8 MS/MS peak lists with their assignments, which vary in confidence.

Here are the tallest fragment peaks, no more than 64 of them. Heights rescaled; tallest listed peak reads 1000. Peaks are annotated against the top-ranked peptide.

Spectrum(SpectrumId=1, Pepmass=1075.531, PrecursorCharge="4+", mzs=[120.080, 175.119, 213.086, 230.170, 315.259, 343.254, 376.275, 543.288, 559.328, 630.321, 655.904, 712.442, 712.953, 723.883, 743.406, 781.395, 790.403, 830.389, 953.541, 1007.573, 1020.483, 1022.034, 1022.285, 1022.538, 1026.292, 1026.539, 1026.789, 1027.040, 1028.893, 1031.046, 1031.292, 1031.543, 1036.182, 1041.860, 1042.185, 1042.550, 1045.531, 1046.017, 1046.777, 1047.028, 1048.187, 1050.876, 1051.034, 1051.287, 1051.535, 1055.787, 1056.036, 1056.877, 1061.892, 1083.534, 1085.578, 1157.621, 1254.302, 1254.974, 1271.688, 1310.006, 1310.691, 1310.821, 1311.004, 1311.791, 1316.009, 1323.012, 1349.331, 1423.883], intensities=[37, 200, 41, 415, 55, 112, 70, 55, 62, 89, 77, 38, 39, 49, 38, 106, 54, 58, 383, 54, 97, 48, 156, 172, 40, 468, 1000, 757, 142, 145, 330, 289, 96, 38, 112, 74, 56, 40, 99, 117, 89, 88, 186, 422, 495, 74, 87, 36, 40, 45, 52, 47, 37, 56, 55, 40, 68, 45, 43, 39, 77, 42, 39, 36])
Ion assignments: 175.119 y1 +R, 543.288 y5, 630.321 y6 +S, 743.406 y7 +I, 953.541 y9 +PL, 655.904 y10++ +K(+229.16), 1423.883 y11 +L, 712.442 y11++, 1007.573 y17++, 1157.621 y20++ +NAD, 1271.688 y22++ +VE, 343.254 b1 +(+229.16)-I, 559.328 b3 +SE, 1020.483 b7-H3PO4, 830.389 b10-H3PO4++, 315.259 a1, 1051.034 precursor-H3PO4++++, 230.170 cleaved tag, 1051.287 precursor-H3PO4++++ 13C, 1051.535 precursor-H3PO4++++ 13C2
Rank 1: (+229.16)-ISENYS(+79.97)DK(+229.16)S(+79.97)DVENADESSSSILK(+229.16)PLISPAAER (60%) or (+229.16)-ISENY(+79.97)S(+79.97)DK(+229.16)SDVENADESSSSILK(+229.16)PLISPAAER (10%) or (+229.16)-ISENY(+79.97)SDK(+229.16)S(+79.97)DVENADESSSSILK(+229.16)PLISPAAER (5%)
Positional isomers that this scan does not fully resolve.

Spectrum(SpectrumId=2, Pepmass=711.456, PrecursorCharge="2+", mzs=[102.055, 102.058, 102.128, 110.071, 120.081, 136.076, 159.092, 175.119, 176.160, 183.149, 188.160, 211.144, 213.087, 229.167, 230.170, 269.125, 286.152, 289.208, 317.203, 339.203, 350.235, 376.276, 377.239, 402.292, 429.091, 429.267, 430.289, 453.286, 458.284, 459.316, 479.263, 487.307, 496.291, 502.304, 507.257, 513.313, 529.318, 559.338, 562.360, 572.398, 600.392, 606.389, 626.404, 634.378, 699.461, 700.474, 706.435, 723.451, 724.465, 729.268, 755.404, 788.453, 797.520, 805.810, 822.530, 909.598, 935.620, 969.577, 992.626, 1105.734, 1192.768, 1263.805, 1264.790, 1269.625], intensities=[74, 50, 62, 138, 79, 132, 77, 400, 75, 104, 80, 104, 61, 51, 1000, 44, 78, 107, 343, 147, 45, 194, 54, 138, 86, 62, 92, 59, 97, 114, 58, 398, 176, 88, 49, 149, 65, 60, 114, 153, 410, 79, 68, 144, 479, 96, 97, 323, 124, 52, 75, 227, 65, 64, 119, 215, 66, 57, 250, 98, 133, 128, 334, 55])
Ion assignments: 175.119 y1 +R, 513.313 y4 +PLQ, 626.404 y5 +L, 723.451 y6 +P, 992.626 y9 +GIV, 317.203 b1 +(+229.16)-S, 430.289 b2 +L, 487.307 b3 +G, 600.392 b4 +I, 699.461 b5 +V, 909.598 b7 +PL, 286.152 y2-NH3, 496.291 y4-NH3, 289.208 a1, 402.292 a2, 459.316 a3, 572.398 a4, 183.149 PL-CO internal, 211.144 PL internal, 339.203 PLQ internal, 230.170 cleaved tag
Rank 1: (+229.16)-SLGIVPLPLQR (99%)
Theoretical neutral mass: 1420.8969 Da | Backbone bonds with an ion: 8 of 10 | Taxon: Rattus norvegicus

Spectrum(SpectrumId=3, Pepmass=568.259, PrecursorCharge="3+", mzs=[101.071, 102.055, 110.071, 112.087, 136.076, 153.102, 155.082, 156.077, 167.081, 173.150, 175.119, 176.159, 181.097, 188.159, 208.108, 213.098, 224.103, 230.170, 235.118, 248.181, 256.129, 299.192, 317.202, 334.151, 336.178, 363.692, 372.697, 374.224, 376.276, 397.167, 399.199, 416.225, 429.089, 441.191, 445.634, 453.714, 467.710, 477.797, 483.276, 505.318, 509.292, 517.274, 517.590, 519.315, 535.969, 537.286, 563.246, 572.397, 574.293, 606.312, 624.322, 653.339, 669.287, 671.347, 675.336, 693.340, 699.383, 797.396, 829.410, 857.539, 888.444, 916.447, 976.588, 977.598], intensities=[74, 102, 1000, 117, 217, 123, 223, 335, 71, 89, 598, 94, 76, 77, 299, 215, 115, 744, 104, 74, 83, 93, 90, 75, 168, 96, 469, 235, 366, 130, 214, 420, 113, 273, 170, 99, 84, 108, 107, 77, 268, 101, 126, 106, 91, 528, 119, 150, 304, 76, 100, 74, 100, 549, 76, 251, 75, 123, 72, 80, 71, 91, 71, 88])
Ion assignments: 175.119 y1 +R, 416.225 y4 +PGS, 517.274 y5 +T, 574.293 y6 +G, 671.347 y7 +P, 336.178 y7++, 317.202 b1 +(+229.16)-S, 374.224 b2 +G, 537.286 b3 +Y, 624.322 b4 +S, 399.199 y4-NH3, 653.339 y7-H2O, 797.396 y9-H2O, 606.312 b4-H2O, 693.340 b5-H3PO4, 509.292 a3, 256.129 PGT internal, 112.087 imm. R-NH3, 136.076 imm. Y, 230.170 cleaved tag
Rank 1: (+229.16)-SGYSS(+79.97)PGSPGTPGSR (60%) or (+229.16)-SGYSSPGS(+79.97)PGTPGSR (40%)
Positional isomers that this scan does not fully resolve.

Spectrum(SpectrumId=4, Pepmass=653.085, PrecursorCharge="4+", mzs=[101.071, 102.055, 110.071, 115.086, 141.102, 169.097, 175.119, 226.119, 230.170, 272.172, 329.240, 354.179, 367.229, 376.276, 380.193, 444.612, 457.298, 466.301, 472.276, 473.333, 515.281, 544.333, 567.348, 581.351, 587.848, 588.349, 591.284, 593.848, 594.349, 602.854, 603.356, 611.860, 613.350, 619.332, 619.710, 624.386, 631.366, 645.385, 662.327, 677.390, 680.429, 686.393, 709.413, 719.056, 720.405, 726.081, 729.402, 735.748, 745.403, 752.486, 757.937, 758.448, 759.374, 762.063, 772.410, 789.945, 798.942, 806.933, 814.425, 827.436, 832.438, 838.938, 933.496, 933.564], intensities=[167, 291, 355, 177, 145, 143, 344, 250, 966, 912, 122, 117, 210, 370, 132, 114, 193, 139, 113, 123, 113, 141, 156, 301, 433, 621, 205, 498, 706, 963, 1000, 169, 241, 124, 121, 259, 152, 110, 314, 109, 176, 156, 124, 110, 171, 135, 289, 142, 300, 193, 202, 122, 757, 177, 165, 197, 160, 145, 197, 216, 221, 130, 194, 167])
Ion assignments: 376.276 y1 +K(+229.16), 662.327 y9++, 838.938 y12++ +PQQ, 329.240 b1 +(+229.16)-V, 457.298 b2 +Q, 544.333 b3 +S, 631.366 b4 +S, 745.403 b5 +N, 832.438 b6 +S, 933.496 b7 +T, 752.486 y5-CH4SO, 677.390 y10-H3PO4++, 789.945 y12-H3PO4++, 613.350 b4-H2O, 814.425 b6-H2O, 101.071 imm. Q, 230.170 cleaved tag
Rank 1: (+229.16)-VQSSNSTPQQPSRS(+79.97)PPM(+15.99)VK(+229.16) (55%) or (+229.16)-VQSSNSTPQQPS(+79.97)RSPPM(+15.99)VK(+229.16) (30%) or (+229.16)-VQSSNST(+79.97)PQQPSRSPPM(+15.99)VK(+229.16) (10%)
Positional isomers that this scan does not fully resolve.
Taxon: Rattus norvegicus

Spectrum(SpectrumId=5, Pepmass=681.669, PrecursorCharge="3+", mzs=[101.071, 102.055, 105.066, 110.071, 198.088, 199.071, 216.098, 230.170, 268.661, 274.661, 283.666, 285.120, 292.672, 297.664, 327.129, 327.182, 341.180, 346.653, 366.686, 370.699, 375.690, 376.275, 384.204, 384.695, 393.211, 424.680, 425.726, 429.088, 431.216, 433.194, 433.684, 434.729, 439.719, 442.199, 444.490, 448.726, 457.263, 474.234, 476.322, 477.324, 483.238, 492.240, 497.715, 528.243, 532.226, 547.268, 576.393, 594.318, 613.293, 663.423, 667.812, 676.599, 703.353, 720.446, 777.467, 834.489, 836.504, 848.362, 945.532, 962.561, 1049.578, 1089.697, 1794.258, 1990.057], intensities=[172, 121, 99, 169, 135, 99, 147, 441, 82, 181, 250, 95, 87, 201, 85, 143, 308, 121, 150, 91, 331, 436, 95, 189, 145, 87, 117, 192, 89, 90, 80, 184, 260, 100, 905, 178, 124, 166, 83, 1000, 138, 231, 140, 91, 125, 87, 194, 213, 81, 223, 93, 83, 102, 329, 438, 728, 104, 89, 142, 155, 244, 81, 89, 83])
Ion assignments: 376.275 y1 +K(+229.16), 477.324 y2 +T, 576.393 y3 +V, 663.423 y4 +S, 720.446 y5 +G, 777.467 y6 +G, 834.489 y7 +G, 1049.578 y9 +SQ, 346.653 b4++, 433.684 b6++ +SS, 497.715 b7++ +Q, 457.263 b3-H3PO4, 594.318 b4-H3PO4, 297.664 b4-H3PO4++, 341.180 b5-H3PO4++, 384.695 b6-H3PO4++, 424.680 b6-H2O++, 448.726 b7-H3PO4++, 492.240 b8-H3PO4++, 532.226 b8-H2O++, 613.293 b11-H3PO4++, 198.088 SQ-H2O internal, 216.098 SQ internal, 101.071 imm. Q, 110.071 imm. H, 230.170 cleaved tag
Rank 1: (+229.16)-ASS(+79.97)HSSQSQGGGSVTK(+229.16) (55%) or (+229.16)-AS(+79.97)SHSSQSQGGGSVTK(+229.16) (40%)
Positional isomers that this scan does not fully resolve.

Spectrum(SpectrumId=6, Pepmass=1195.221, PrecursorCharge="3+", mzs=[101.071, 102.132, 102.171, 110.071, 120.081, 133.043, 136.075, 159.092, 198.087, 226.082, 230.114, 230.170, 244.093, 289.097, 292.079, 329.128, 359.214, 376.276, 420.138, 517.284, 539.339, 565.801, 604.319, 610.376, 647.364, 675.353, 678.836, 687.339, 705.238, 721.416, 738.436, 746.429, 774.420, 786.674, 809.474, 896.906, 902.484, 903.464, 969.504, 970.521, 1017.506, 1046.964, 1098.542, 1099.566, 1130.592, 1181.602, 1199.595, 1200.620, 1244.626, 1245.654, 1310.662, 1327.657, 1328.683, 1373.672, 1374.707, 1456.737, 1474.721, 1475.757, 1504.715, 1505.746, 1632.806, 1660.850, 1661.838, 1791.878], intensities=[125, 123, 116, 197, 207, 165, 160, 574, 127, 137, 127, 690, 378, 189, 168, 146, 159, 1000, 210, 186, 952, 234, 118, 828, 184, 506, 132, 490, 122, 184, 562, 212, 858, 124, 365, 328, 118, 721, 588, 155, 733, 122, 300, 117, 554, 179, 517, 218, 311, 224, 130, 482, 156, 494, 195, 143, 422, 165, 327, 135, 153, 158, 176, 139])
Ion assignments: 376.276 y1 +K(+229.16), 539.339 y2 +Y, 610.376 y3 +A, 738.436 y4 +Q, 809.474 y5 +A, 969.504 y6 +C(+57.02), 1098.542 y7 +E, 1199.595 y8 +T, 1327.657 y9 +Q, 1474.721 y10 +F, 359.214 b1 +(+229.16)-E, 517.284 b3 +GT, 604.319 b4 +S, 675.353 b5 +A, 774.420 b6 +V, 903.464 b7 +E, 1017.506 b8 +N, 1130.592 b9 +L, 1244.626 b10 +N, 1373.672 b11 +E, 1504.715 b12 +M, 721.416 y4-NH3, 746.429 a6, 226.082 EN-H2O internal, 230.114 QT internal, 244.093 EN internal, 289.097 QC(+57.02) internal, 292.079 C(+57.02)M internal, 420.138 MQC(+57.02) internal, 101.071 imm. Q, 120.081 imm. F, 133.043 imm. C(cam), 136.075 imm. Y, 159.092 imm. W, 230.170 cleaved tag
Rank 1: (+229.16)-EGTSAVENLNEMQC(+57.02)MWFQTEC(+57.02)AQAYK(+229.16) (99%)
Theoretical neutral mass: 3582.6293 Da | Backbone bonds with an ion: 21 of 25 | Taxon: Rattus norvegicus

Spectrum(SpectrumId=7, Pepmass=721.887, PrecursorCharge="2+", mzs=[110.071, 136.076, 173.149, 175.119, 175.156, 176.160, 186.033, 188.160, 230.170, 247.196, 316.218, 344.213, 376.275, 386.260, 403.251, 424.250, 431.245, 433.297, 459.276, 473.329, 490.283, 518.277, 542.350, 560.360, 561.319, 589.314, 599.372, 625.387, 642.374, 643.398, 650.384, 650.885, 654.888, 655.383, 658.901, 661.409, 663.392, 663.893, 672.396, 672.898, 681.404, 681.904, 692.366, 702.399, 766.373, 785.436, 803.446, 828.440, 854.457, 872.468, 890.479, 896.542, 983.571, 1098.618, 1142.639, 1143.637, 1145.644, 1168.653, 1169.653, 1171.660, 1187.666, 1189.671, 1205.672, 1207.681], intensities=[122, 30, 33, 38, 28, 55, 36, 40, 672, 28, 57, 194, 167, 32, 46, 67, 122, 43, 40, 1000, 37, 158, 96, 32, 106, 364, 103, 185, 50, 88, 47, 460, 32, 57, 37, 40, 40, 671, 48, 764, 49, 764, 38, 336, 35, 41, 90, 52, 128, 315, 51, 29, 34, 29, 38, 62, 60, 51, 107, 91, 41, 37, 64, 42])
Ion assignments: 376.275 y1 +K(+229.16), 473.329 y2 +P, 854.457 y5 +ITS(+79.97), 344.213 b1 +(+229.16)-N, 431.245 b2 +S, 518.277 b3 +S, 589.314 b4 +A, 702.399 b5 +I, 803.446 b6 +T, 542.350 y3-H3PO4, 643.398 y4-H3PO4, 785.436 b6-H2O, 872.468 b7-H3PO4, 316.218 a1, 403.251 a2, 490.283 a3, 561.319 a4, 672.898 precursor-H3PO4++, 230.170 cleaved tag
Rank 1: (+229.16)-NSSAITS(+79.97)PK(+229.16) (95%)
Theoretical neutral mass: 1441.7584 Da | Backbone bonds with an ion: 8 of 8 | Taxon: Rattus norvegicus

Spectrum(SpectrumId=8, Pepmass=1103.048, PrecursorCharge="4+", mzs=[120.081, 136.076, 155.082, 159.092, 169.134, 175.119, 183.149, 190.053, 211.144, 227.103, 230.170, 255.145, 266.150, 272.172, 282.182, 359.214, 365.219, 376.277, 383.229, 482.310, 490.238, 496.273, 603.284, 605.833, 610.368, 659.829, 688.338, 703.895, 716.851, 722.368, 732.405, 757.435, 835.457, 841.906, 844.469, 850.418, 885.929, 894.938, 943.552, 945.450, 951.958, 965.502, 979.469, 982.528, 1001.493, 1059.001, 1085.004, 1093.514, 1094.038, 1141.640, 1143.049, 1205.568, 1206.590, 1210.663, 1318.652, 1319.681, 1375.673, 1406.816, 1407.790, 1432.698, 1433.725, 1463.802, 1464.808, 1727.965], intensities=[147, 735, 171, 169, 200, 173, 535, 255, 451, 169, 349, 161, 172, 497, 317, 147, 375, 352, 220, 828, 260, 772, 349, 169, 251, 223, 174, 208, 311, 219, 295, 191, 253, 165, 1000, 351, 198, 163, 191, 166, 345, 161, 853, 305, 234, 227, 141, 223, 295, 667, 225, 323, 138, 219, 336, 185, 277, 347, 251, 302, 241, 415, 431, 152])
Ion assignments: 175.119 y1 +R, 272.172 y2 +P, 482.310 y4 +PL, 610.368 y5 +Q, 757.435 y6 +F, 844.469 y7 +S, 1141.640 y10 +PTV, 359.214 b1 +(+229.16)-E, 496.273 b2 +H, 722.368 b4 +PE, 979.469 b6 +QE, 490.238 b6++, 1205.568 b8 +PE, 603.284 b8++, 1318.652 b9 +L, 659.829 b9++, 1375.673 b10 +G, 688.338 b10++, 1432.698 b11 +G, 716.851 b11++, 894.938 b15++, 951.958 b16++ +N, 1001.493 b17++ +V, 1059.001 b18++ +D, 255.145 y2-NH3, 1210.663 y11-H3PO4, 605.833 y11-H3PO4++, 703.895 y13-H3PO4++, 1463.802 y14-H3PO4, 732.405 y14-H3PO4++, 885.929 b15-H2O++, 1093.514 b19-H2O++, 1143.049 b20-H2O++, 155.082 GP internal, 183.149 PI-CO internal, 211.144 PI internal, 227.103 PE internal, 282.182 PIA internal, 383.229 PIAT internal, 120.081 imm. F, 136.076 imm. Y, 230.170 cleaved tag, 1464.808 y14-H3PO4 13C
Rank 1: (+229.16)-EHPEQEPELGGPSTANVDSVPIATYGPVS(+79.97)PTVSFQPLPR (99%)
Theoretical neutral mass: 4408.1467 Da | Backbone bonds with an ion: 19 of 38 | Taxon: Rattus norvegicus

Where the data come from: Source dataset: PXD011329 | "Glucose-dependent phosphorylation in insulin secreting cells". The biological material was derived from Rattus norvegicus. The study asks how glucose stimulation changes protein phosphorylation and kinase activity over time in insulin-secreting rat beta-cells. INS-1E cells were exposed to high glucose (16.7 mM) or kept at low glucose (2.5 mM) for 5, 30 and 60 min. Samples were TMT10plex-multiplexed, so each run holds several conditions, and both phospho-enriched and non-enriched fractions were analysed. Digestion was done with trypsin. What were the spectra measured on? LTQ Orbitrap Elite.